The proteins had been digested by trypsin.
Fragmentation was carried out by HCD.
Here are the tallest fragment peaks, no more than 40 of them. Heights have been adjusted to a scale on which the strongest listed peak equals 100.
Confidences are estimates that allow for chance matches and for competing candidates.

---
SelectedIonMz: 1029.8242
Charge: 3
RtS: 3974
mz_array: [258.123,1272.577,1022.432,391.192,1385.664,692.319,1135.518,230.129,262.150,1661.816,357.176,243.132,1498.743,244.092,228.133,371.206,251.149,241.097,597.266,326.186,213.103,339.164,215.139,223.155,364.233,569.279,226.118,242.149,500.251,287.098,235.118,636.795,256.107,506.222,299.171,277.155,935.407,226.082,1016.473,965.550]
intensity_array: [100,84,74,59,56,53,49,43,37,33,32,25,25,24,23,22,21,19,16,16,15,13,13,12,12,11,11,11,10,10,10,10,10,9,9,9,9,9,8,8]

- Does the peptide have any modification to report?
  Modifications to report: none.

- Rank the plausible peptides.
  WALENLADNGDNIYIIHISQDSVDESR
Assignment confidence: confident, 99%
Other candidates: none

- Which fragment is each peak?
  int. LE-28 = 215.139, int. IH-28 = 223.155, int. EN-18 = 226.082, int. NL = 228.133, a2 = 230.129, int. LE = 243.132, int. EN = 244.092, int. IH = 251.149, b2 = 258.123, y2 = 262.150, int. IY = 277.155, int. DNG = 287.098, int. NLA = 299.171, int. LEN-18 = 339.164, int. LEN = 357.176, int. IIH = 364.233, b3 = 371.206, y3 = 391.192, b4 = 500.251, y4 = 506.222, b5-17 = 597.266, y11^2+ = 636.795, y6 = 692.319, y8 = 935.407, y9 = 1022.432, y10 = 1135.518, y11 = 1272.577, y12 = 1385.664, y13 = 1498.743, y14 = 1661.816

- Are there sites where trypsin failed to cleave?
  Zero.

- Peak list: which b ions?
  b2, b3 and b4.